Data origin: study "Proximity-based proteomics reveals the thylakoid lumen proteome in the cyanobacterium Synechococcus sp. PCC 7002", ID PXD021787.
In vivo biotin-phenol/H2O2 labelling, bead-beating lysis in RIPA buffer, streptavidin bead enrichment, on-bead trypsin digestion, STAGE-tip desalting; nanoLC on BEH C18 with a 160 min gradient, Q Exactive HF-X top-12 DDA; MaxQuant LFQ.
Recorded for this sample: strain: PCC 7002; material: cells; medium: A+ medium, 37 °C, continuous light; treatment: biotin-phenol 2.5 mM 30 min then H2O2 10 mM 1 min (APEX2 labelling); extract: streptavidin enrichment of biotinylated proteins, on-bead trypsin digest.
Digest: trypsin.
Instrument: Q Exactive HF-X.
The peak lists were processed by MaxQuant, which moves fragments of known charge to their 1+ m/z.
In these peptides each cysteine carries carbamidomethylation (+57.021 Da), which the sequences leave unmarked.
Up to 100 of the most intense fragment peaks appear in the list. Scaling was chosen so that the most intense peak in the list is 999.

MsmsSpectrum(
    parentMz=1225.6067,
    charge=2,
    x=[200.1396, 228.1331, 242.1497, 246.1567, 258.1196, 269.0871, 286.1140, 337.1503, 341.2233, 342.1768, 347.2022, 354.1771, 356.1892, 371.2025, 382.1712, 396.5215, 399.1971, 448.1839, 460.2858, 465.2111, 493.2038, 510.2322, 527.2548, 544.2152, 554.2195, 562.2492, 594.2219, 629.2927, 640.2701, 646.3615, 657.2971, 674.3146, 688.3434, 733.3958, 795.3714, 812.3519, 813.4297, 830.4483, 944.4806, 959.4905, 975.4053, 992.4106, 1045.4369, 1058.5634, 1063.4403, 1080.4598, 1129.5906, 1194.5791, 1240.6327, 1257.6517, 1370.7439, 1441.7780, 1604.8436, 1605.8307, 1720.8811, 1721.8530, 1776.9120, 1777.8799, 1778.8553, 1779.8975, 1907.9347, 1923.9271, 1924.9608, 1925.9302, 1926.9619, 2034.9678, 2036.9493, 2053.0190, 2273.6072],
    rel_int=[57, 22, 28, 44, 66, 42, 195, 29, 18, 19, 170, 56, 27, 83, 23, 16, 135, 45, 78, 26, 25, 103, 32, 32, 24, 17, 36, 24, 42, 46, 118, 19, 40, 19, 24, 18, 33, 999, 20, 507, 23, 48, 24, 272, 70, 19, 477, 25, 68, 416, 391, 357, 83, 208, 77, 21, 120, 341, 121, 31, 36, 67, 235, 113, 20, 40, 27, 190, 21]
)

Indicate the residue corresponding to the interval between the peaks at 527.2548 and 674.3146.
The residue matching the gap of 147.0598 is phenylalanine (F), residue mass 147.0684.

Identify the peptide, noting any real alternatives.
GNNIQFGDYALQAVEPSWITAR
Match confidence: almost certain
Not ruled out: nothing close

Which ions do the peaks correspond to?
int(NI-CO) = 200.1396 | int(NI) = 228.1331 | int(IQ) = 242.1497 | y2 = 246.1567 | a3 = 258.1196 | b3-NH3 = 269.0871 | b3 = 286.1140 | int(NNI) = 342.1768 | y3 = 347.2022 | int(NIQ) = 356.1892 | a4 = 371.2025 | b4-NH3 = 382.1712 | b4 = 399.1971 | int(QFGD) = 448.1839 | y4 = 460.2858 | b5-NH3 = 510.2322 | b5 = 527.2548 | y5 = 646.3615 | b6-NH3 = 657.2971 | b6 = 674.3146 | y6 = 733.3958 | y7-NH3 = 813.4297 | y7 = 830.4483 | y8 = 959.4905 | b9-NH3 = 992.4106 | y9 = 1058.5634 | b10-NH3 = 1063.4403 | b10 = 1080.4598 | y10 = 1129.5906 | y11-NH3 = 1240.6327 | y11 = 1257.6517 | y12 = 1370.7439 | y13 = 1441.7780 | y14 = 1604.8436 | y16 = 1776.9120 | y17 = 1923.9271 | y18-NH3 = 2034.9678

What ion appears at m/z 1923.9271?
At m/z 1923.9271: y17, corresponding to the last 17 residues (FGDYALQAVEPSWITAR), charge 1+.